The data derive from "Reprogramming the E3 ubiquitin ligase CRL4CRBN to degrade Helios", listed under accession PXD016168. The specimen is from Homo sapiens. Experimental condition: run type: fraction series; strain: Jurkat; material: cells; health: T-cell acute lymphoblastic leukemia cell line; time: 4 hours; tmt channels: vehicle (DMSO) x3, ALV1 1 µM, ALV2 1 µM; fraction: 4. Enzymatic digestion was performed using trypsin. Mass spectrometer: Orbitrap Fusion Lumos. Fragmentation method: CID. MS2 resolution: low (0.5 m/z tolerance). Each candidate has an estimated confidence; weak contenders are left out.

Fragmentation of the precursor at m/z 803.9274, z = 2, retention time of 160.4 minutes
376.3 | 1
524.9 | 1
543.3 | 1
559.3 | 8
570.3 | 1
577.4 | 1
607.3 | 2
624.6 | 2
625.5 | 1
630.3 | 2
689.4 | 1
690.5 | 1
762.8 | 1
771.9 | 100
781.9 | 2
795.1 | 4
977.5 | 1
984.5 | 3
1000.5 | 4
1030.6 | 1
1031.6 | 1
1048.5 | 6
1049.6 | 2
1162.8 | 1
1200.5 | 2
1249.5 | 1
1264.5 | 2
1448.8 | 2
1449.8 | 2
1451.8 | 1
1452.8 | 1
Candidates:
1) (+229.16)-ITDAIQEWVM(+15.99)R [75%]
Observed mass: 1605.840 Da
Annotation: 559.3 [b3] | 795.1 [prec-H2O++] | 1000.5 [b7] | 1048.5 [y8] | 1049.6 [y8 13C]